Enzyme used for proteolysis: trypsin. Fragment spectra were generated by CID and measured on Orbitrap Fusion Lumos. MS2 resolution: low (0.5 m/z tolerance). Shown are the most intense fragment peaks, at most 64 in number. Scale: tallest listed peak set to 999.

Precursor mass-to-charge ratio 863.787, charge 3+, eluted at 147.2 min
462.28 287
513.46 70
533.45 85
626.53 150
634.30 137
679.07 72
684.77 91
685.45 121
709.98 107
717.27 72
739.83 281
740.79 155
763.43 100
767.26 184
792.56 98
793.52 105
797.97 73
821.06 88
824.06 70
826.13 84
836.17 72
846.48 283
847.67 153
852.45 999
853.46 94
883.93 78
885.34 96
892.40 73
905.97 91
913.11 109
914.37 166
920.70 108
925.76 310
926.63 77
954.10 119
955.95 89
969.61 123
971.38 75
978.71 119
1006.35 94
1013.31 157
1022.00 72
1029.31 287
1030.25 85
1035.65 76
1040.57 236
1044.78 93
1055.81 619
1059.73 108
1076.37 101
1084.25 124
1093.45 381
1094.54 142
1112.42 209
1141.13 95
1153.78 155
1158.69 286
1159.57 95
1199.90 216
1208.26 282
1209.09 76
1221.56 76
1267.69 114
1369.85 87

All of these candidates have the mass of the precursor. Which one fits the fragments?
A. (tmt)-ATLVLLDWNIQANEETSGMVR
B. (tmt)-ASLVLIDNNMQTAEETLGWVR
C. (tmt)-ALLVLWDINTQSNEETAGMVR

Answer: C

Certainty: 0.99
Peak annotations: {"y4": 462.28, "y5": 533.45, "b4": 626.53, "y6": 634.30, "y7": 763.43, "b12++": 792.56, "y15-H2O++": 824.06, "y8": 892.40, "b14++": 914.37, "b6 or y16++": 925.76, "b15-H2O++": 969.61, "b15++": 978.71, "y9": 1006.35, "b16++": 1029.31, "b7": 1040.57, "b17-H2O++": 1055.81, "b18-H2O++": 1084.25, "y10 or b18++": 1093.45, "b8": 1153.78, "b19++": 1158.69, "b20++": 1208.26, "y11": 1221.56, "b9": 1267.69}